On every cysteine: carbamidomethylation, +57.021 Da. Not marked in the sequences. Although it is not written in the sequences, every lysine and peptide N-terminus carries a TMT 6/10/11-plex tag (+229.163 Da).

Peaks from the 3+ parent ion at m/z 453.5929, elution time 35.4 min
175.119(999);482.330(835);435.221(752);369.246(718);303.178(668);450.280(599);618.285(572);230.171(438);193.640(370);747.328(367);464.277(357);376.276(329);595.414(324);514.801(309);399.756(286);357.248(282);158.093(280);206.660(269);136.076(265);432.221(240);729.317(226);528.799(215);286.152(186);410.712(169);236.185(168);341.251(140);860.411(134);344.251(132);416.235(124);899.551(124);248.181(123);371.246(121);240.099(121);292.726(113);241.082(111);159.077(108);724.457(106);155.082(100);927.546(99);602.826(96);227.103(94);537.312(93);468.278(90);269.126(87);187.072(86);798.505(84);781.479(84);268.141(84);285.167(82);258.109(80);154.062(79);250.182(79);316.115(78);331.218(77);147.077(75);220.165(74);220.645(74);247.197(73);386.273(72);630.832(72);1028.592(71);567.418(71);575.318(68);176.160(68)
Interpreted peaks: 175.119 [y1]; 303.178 [y2]; 432.221 [y3]; 618.285 [y5]; 747.328 [y6]; 860.411 [y7]; 386.273 [b1]; 193.640 [b1^2+]; 250.182 [b2^2+]; 371.246 [b4^2+]; 798.505 [b5]; 399.756 [b5^2+]; 927.546 [b6]; 464.277 [b6^2+]; 528.799 [b7^2+]; 158.093 [y1-NH3]; 285.167 [y2-H2O]; 286.152 [y2-NH3]; 729.317 [y6-H2O]; 482.330 [b2-NH3]; 595.414 [b3-NH3]; 724.457 [b4-NH3]; 781.479 [b5-NH3]; 899.551 [a6]; 159.077 [int EG-CO]; 187.072 [int EG]; 240.099 [int EQ-H2O]; 258.109 [int EQ]; 316.115 [int EGE]; 230.171 [whole tag]
Possible peptides:
* RLLEGEEQR | secure
Modified residues: only the fixed ones
Formula: C54[13C]4H100N17[15N]O19
Calculated mass: 1357.7517 Da
Mass error: +3.8 ppm
Cleavages seen: 8 of 8
Order taken from the database: none

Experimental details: Derived from Mus musculus. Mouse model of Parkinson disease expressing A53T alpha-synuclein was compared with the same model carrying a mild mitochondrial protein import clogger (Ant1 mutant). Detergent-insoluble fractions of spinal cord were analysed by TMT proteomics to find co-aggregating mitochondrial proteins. The sample: material: spinal cord, Triton X-100 insoluble fraction; extract: 0.5% Triton X-100 insoluble fraction. Digestion was done with trypsin. Instrument: Orbitrap Fusion Lumos.